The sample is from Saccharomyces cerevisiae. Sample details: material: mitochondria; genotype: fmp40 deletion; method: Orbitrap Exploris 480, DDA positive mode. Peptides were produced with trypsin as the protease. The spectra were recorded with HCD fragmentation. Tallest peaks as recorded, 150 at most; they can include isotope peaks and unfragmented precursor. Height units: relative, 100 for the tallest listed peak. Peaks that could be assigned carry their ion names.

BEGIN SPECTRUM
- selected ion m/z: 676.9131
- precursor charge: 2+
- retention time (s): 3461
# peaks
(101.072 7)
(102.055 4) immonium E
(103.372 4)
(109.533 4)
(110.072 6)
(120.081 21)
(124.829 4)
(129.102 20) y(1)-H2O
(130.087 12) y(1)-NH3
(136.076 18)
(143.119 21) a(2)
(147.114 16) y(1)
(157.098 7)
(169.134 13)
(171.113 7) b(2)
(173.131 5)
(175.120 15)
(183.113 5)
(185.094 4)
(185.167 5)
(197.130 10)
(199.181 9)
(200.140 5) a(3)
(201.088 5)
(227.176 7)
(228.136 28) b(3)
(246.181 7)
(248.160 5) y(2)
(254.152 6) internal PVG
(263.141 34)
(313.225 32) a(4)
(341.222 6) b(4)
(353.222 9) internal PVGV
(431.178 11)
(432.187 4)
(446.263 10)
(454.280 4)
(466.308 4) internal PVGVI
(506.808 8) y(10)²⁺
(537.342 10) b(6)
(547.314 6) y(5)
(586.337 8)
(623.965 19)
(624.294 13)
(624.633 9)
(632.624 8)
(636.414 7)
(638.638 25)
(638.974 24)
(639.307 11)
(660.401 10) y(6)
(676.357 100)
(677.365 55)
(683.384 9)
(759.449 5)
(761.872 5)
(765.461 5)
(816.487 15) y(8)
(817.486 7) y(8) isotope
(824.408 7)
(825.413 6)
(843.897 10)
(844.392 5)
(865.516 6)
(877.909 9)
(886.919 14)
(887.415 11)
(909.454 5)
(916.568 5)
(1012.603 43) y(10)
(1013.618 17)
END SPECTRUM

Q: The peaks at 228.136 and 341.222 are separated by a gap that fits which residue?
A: Subtraction gives 113.086, which matches the residue mass of leucine or isoleucine (L/I) (113.084).

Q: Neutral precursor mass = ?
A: Mass (neutral) 1351.812 Da, computed as (m/z − 1.00728) × 2.

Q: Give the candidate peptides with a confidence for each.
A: LGGIPVGVIAVETK, 99%

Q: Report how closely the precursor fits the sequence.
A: Taking 676.9110 as the calculated m/z, the error equals +3.1 ppm.

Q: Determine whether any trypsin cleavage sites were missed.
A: No, none.

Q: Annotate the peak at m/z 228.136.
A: The annotation at m/z 228.136 is b(3), which stands for the first 3 residues (LGG), charge 1+.

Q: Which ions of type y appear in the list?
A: y1, y2, y5, y6, y8 and y10.